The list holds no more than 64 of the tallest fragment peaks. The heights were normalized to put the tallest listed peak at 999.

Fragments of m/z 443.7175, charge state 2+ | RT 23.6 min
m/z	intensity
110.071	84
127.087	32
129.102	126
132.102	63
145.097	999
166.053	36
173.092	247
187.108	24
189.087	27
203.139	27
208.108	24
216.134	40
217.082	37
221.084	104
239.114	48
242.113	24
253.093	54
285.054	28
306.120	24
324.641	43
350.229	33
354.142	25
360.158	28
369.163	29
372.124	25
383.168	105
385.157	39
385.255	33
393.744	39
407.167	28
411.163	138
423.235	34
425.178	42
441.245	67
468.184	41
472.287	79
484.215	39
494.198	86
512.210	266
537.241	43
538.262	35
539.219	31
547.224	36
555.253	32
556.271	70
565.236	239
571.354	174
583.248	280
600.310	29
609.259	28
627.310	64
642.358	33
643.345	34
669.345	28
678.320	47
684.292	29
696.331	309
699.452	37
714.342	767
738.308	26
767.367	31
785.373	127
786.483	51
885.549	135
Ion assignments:
- 145.097: a(2)
- 714.342: y(7)
- 696.331: y(7)-H2O
- 583.248: b(6)
- 173.092: b(2)
- 565.236: b(6)-H2O
- 411.163: SADH internal
- 785.373: y(8)
- 110.071: immonium H
- 556.271: y(5)
- 441.245: y(4)
- 627.310: y(6)
- 132.102: y(1)
- 253.093: DH internal
- 239.114: HT internal
- 425.178: ADHT internal
- 538.262: y(5)-H2O
- 423.235: y(4)-H2O
- 555.253: a(6)
- 767.367: y(8)-H2O
- 684.292: b(7)
- 369.163: b(8)-H2O 2+
- 203.139: y(2)
- 354.142: DHT internal
- 242.113: b(3)-H2O
Candidate: TASADHTAL
Assignment confidence: high
Other contenders: n/a
Modified residues: none; Calculated monoisotopic mass: 885.4192 Da; Precursor mass error: +1.4 ppm; Share of listed intensity explained: 65%; Bond coverage: 8 of 8; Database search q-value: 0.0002; Organism: Homo sapiens; Stretches of unproven order: none

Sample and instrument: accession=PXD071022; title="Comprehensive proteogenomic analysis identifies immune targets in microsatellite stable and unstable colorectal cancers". The sample originates from Homo sapiens. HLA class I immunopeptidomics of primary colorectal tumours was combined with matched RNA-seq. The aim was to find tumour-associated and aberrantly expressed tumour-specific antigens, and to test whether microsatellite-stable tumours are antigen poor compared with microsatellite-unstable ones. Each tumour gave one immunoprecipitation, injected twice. Experimental condition: material: primary tumor tissue (large intestine); clinical group: colorectal adenocarcinoma; extract: HLA class I peptides (W6/32 immunoprecipitation). The workflow contained no protease digestion step. Instrument = Orbitrap Ascend.